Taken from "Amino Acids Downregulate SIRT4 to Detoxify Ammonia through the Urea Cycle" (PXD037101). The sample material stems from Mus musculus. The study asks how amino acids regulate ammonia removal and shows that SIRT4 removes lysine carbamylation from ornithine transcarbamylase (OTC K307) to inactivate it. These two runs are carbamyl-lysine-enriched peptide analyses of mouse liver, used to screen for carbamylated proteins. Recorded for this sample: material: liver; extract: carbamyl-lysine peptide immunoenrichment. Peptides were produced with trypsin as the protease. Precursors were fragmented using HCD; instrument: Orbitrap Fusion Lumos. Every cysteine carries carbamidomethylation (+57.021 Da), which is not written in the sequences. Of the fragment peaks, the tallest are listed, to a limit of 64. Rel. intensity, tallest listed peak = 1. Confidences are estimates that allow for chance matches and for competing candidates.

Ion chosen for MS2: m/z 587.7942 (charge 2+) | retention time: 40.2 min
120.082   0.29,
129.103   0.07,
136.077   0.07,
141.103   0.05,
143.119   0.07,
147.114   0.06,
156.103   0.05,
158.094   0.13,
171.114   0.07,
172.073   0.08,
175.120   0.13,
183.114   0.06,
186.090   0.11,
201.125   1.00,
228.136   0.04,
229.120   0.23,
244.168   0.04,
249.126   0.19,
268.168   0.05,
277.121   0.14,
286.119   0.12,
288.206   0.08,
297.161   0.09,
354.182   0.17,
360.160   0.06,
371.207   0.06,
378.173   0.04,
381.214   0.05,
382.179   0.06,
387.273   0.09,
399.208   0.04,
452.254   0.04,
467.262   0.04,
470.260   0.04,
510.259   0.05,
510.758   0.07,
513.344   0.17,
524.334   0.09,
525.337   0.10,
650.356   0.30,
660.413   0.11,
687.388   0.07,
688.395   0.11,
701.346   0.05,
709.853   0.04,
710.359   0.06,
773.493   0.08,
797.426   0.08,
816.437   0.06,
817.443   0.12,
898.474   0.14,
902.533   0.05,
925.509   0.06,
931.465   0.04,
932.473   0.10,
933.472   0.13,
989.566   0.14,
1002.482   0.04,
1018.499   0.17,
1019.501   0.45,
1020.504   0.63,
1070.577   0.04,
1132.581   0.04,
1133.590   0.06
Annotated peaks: y1 = 147.114, y3 = 381.214, y4 = 452.254, y6 = 650.356, y7 = 797.426, y8 = 898.474, b2 = 277.121, b3 = 378.173, y1-18 = 129.103, b3-18 = 360.160, a2 = 249.126, imm F = 120.082
Interpretation: FETFPTAFSK
Assignment confidence: 0.99
Not ruled out: none
PTMs: none | Elemental formula: C57H79N11O16 | Monoisotopic mass: 1173.5706 Da | Cleavages seen: 6 of 9 | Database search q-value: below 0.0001 | Neutral mass: 1173.574 Da | Residues the ladder does not order: F1-E2, P5-T6, F8-S9
Apparently also in the isolation window: DILGGNGISDEYHVIR, 3+, precursor 586.63. Ions: y1 = 175.120, b2 = 229.120, y2 = 288.206, y3 = 387.273, y4 = 524.334, y6 = 816.437, y7 = 931.465, y8 = 1018.499